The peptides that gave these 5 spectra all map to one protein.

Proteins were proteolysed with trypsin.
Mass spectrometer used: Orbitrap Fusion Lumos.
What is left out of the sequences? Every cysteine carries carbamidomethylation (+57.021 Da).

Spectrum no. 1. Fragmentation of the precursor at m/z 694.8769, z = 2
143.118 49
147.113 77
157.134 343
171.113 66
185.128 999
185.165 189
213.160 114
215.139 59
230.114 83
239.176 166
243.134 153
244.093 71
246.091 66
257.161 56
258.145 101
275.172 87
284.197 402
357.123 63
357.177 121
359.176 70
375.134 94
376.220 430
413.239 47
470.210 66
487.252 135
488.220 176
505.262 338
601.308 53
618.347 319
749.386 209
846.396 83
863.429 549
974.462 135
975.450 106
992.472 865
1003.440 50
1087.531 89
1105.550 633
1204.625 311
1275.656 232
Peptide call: IAVLENMLETQK (almost certain, 99%)
Ion assignments:
143.118 49 internal AV-CO
147.113 77 y1
157.134 343 a2
171.113 66 internal AV
185.128 999 b2
185.165 189 internal VL-CO
213.160 114 internal VL
215.139 59 internal LE-CO
230.114 83 internal TQ
239.176 166 none
243.134 153 internal LE
244.093 71 internal EN
246.091 66 internal NM
257.161 56 y2-H2O
258.145 101 y2-NH3
275.172 87 y2
284.197 402 b3
357.123 63 internal ENM-H2O
357.177 121 internal LEN
359.176 70 internal NML
375.134 94 internal ENM
376.220 430 y3
413.239 47 internal AVLE
470.210 66 none
487.252 135 y4-H2O
488.220 176 internal LENM
505.262 338 y4
601.308 53 none
618.347 319 y5
749.386 209 y6
846.396 83 y7-NH3
863.429 549 y7
974.462 135 y8-H2O
975.450 106 y8-NH3
992.472 865 y8
1003.440 50 none
1087.531 89 none
1105.550 633 y9
1204.625 311 y10
1275.656 232 y11

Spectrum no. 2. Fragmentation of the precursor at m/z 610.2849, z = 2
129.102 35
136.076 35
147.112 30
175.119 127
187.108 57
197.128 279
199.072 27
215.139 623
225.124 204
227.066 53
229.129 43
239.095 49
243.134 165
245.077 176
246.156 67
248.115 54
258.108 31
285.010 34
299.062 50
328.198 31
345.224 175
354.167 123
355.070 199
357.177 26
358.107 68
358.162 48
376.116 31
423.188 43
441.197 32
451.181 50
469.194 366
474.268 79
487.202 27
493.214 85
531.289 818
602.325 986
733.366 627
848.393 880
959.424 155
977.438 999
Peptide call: ELEDMAGEVAR (almost certain, 99%)
Ion assignments:
129.102 35 none
136.076 35 none
147.112 30 none
175.119 127 y1
187.108 57 none
197.128 279 none
199.072 27 none
215.139 623 a2
225.124 204 b2-H2O
227.066 53 internal ED-H2O
229.129 43 y2-NH3
239.095 49 none
243.134 165 b2
245.077 176 internal ED
246.156 67 y2
248.115 54 none
258.108 31 internal AGE
285.010 34 none
299.062 50 none
328.198 31 y3-NH3
345.224 175 y3
354.167 123 b3-H2O
355.070 199 none
357.177 26 internal AGEV
358.107 68 internal EDM-H2O
358.162 48 internal LED
376.116 31 internal EDM
423.188 43 none
441.197 32 none
451.181 50 none
469.194 366 b4-H2O
474.268 79 y4
487.202 27 b4
493.214 85 none
531.289 818 y5
602.325 986 y6
733.366 627 y7
848.393 880 y8
959.424 155 y9-H2O
977.438 999 y9

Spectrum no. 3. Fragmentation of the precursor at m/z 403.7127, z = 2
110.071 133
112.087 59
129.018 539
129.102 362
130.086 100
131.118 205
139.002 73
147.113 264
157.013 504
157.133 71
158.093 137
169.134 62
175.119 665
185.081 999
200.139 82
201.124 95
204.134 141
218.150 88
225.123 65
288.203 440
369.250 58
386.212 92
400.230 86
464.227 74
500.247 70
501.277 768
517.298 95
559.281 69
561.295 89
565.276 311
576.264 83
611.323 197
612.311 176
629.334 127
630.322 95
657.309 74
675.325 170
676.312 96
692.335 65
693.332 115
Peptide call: LQTAM(ox)AR (almost certain, 99%)
Ion assignments:
110.071 133 none
112.087 59 R-NH3 immonium
129.018 539 none
129.102 362 none
130.086 100 none
131.118 205 none
139.002 73 none
147.113 264 none
157.013 504 none
157.133 71 none
158.093 137 y1-NH3
169.134 62 none
175.119 665 y1
185.081 999 none
200.139 82 none
201.124 95 none
204.134 141 none
218.150 88 none
225.123 65 b2-NH3
288.203 440 none
369.250 58 none
386.212 92 none
400.230 86 y4-CH4SO
464.227 74 y4
500.247 70 none
501.277 768 y5-CH4SO
517.298 95 none
559.281 69 none
561.295 89 none
565.276 311 y5
576.264 83 none
611.323 197 none
612.311 176 none
629.334 127 y6-CH4SO
630.322 95 none
657.309 74 none
675.325 170 y6-H2O
676.312 96 y6-NH3
692.335 65 none
693.332 115 y6

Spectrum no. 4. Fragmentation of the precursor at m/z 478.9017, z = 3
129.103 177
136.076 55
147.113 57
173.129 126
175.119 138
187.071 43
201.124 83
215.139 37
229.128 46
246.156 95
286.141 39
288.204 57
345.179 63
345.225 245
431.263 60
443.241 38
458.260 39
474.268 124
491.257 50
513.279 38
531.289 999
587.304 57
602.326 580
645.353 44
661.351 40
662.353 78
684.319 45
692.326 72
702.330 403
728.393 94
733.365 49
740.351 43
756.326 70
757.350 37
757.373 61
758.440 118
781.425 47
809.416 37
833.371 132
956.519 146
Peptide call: SKELEDMAGEVAR (almost certain, 98%)
Ion assignments:
129.103 177 none
136.076 55 none
147.113 57 none
173.129 126 none
175.119 138 y1
187.071 43 internal GE
201.124 83 none
215.139 37 none
229.128 46 y2-NH3
246.156 95 y2
286.141 39 internal GEV
288.204 57 none
345.179 63 b3
345.225 245 y3
431.263 60 none
443.241 38 none
458.260 39 b4
474.268 124 y4
491.257 50 none
513.279 38 y5-H2O
531.289 999 y5
587.304 57 b5
602.326 580 y6
645.353 44 none
661.351 40 none
662.353 78 none
684.319 45 b6-H2O
692.326 72 none
702.330 403 b6
728.393 94 none
733.365 49 y7
740.351 43 none
756.326 70 none
757.350 37 none
757.373 61 none
758.440 118 none
781.425 47 none
809.416 37 none
833.371 132 b7
956.519 146 none

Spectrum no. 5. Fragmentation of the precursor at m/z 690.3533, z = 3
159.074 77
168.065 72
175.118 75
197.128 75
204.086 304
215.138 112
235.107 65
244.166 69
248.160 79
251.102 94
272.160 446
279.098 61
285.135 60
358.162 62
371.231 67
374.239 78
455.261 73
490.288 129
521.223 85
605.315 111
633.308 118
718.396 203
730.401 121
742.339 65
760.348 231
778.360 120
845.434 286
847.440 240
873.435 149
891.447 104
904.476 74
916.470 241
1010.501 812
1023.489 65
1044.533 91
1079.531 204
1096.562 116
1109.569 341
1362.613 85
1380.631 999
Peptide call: ELEDKYIVYADENLNLK (almost certain, 99%)
Ion assignments:
159.074 77 none
168.065 72 none
175.118 75 none
197.128 75 none
204.086 304 none
215.138 112 a2
235.107 65 none
244.166 69 y4++
248.160 79 none
251.102 94 none
272.160 446 none
279.098 61 none
285.135 60 none
358.162 62 internal LED
371.231 67 none
374.239 78 y3
455.261 73 internal NLNL
490.288 129 none
521.223 85 none
605.315 111 none
633.308 118 none
718.396 203 none
730.401 121 y6
742.339 65 none
760.348 231 b6-H2O
778.360 120 b6
845.434 286 y7
847.440 240 none
873.435 149 b7-H2O
891.447 104 b7
904.476 74 none
916.470 241 y8
1010.501 812 none
1023.489 65 none
1044.533 91 none
1079.531 204 y9
1096.562 116 none
1109.569 341 none
1362.613 85 none
1380.631 999 none
Likely also present: TGLVYELDLETK (2+), giving 159.074 -> b2, 248.160 -> y2, 272.160 -> b3, 371.231 -> b4, 490.288 -> y4, 605.315 -> y5, 718.396 -> y6, 847.440 -> y7, 1010.501 -> y8, 1109.569 -> y9

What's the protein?
Uncharacterized protein (g.37650, A0A1B6GP07, Cuerna arida).

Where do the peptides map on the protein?
ELEDKYIVYADENLNLK (42-58), LQTAMAR (71-77), IAVLENMLETQK (184-195), SKELEDMAGEVAR (367-379), ELEDMAGEVAR (369-379).

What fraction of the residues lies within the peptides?
The peptides cover 49 of the 412 residues, i.e. 12%.